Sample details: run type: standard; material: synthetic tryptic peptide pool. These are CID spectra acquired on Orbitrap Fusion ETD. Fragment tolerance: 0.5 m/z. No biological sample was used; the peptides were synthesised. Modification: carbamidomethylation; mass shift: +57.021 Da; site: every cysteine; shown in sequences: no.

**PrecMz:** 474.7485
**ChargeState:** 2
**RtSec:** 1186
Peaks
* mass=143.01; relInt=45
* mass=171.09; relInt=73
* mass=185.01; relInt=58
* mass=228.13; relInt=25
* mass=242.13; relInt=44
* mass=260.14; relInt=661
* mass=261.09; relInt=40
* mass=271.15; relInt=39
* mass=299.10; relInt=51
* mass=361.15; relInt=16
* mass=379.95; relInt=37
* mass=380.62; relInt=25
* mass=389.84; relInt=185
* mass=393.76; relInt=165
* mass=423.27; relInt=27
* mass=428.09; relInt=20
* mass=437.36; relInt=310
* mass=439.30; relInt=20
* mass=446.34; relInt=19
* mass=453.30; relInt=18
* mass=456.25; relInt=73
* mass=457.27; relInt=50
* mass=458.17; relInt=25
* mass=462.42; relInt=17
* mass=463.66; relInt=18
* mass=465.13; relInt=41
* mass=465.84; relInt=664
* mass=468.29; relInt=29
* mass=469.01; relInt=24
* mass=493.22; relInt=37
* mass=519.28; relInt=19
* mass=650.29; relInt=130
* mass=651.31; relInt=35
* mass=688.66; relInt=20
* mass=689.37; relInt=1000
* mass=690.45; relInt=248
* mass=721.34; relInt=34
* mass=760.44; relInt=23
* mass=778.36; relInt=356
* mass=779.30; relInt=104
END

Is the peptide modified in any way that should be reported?
None.

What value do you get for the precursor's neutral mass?
(m/z − 1.00728) × 2 = 947.482 Da.

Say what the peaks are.
260.14 y3 +PSG; 456.25 y5 +PV; 650.29 y7 +GH; 721.34 y8 +A; 778.36 y9 +G; 389.84 y9^2+; 171.09 b2 +GL; 228.13 b3 +G; 299.10 b4 +A; 493.22 b6 +GH; 689.37 b8 +PV; 393.76 b9^2+ +P; 242.13 y3-H2O; 760.44 y9-H2O; 143.01 a2; 271.15 a4; 437.36 b10^2+ or y10-H2O^2+; 465.84 precursor-H2O^2+; 651.31 y7 iso1; 690.45 b8 iso1; 779.30 y9 iso1

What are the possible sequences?
1. GLGAGHPVPSG	near certain, 99%

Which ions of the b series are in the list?
b2, b3, b4, b6, b8 and b9.

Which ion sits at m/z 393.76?
The peak at m/z 393.76 is the ion b9^2+, which here means the first 9 residues (GLGAGHPVP), charge 2+.

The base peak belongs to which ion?
Peak m/z 689.37 -> b8: the first 8 residues (GLGAGHPV), charge 1+.

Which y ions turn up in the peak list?
y3, y5, y7, y8 and y9.